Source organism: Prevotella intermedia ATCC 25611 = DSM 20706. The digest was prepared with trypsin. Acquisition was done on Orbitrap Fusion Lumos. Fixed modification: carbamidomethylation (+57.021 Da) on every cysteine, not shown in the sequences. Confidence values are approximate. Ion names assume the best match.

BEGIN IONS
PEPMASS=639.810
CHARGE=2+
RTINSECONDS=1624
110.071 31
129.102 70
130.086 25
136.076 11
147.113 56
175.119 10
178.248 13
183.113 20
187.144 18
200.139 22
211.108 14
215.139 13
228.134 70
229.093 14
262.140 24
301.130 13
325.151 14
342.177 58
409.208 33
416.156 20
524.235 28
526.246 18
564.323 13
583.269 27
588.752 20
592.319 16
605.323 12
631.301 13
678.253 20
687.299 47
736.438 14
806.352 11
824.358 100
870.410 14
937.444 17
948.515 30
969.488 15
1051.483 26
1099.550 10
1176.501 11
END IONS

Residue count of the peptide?
The peptide has 10 residues.

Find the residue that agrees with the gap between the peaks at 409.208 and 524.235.
The match is aspartate (D): gap 115.027, residue mass 115.027.

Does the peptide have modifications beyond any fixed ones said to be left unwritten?
No.

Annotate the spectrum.
147.113 → y1 +K
262.140 → y2 +D
409.208 → y3 +F
524.235 → y4 +D
687.299 → y5 +Y
824.358 → y6 +H
937.444 → y7 +I
1051.483 → y8 +N
526.246 → y8^2
583.269 → y9^2 +N
228.134 → b2 +LN
342.177 → b3 +N
592.319 → b5 +IH
870.410 → b7 +YD
129.102 → y1-H2O
130.086 → y1-NH3
806.352 → y6-H2O
211.108 → b2-NH3
325.151 → b3-NH3
200.139 → a2
564.323 → a5
631.301 → prec-NH3^2
229.093 → int NN
301.130 → int HY
416.156 → int HYD
110.071 → imm H
136.076 → imm Y

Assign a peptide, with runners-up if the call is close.
LNNIHYDFDK [99%]